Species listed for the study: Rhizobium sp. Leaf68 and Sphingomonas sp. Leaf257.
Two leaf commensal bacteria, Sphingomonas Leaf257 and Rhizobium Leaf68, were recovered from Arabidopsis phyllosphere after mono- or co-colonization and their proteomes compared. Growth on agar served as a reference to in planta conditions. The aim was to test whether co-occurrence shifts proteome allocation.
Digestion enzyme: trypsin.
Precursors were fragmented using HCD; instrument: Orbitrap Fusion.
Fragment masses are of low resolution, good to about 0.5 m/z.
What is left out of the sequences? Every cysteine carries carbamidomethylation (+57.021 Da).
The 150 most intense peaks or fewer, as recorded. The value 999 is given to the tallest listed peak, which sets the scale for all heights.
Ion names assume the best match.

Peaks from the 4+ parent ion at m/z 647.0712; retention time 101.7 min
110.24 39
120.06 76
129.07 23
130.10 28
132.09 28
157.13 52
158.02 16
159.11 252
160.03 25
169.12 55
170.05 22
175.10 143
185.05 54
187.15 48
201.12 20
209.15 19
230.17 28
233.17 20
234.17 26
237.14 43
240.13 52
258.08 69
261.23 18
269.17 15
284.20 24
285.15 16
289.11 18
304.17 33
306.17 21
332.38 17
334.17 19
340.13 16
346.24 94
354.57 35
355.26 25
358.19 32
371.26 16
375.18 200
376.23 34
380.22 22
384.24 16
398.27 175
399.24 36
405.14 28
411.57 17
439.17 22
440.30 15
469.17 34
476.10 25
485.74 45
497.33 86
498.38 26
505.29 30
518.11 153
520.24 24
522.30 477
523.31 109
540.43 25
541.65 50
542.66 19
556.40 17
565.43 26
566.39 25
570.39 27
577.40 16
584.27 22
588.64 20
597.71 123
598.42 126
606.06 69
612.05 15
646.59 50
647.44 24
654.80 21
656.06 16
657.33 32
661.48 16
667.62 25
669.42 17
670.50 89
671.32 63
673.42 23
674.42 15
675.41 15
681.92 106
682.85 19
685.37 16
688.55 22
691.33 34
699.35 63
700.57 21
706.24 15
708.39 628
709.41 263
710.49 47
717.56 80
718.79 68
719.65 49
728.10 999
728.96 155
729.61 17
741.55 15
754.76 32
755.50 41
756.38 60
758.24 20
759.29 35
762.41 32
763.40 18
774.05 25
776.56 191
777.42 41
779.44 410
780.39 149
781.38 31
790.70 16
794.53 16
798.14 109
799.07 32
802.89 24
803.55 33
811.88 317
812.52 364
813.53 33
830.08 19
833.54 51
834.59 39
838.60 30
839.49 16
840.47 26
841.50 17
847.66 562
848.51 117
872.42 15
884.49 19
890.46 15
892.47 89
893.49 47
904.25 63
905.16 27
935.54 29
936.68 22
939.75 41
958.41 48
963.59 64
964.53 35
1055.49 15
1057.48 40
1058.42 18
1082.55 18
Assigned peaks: 120.06 -> Imm-F | 159.11 -> Imm-W | 175.10 -> y1 | 233.17 -> a2 | 304.17 -> y2 | 375.18 -> y3 | 376.23 -> y3+i | 380.22 -> b3-H2O | 398.27 -> b3 | 399.24 -> b3+i | 497.33 -> b4 | 498.38 -> b4+i | 505.29 -> y4-NH3 | 518.11 -> b14^3 or y9^2 | 522.30 -> y4 | 523.31 -> y4+i | 584.27 -> b5 | 670.50 -> b12^2 | 699.35 -> b6 | 708.39 -> y5 | 709.41 -> y5+i | 728.10 -> b13^2 | 762.41 -> y6-NH3 | 763.40 -> y6-NH3+i | 776.56 -> b14^2 | 779.44 -> y6 | 811.88 -> b15^2 | 847.66 -> b16^2 | 892.47 -> y7 | 893.49 -> y7+i | 935.54 -> b8 | 936.68 -> b8+i | 963.59 -> y8 | 964.53 -> y8+i
Interpretation: LFHVSDVHFGAEDPAALAWFAER
Chance of being right: 0.99
Modifications: none
Elemental formula: C121H169N31O33
Theoretical neutral mass: 2584.2499 Da
Backbone bonds with an ion: 16 of 22
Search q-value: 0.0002
Precursor neutral mass: 2584.256 Da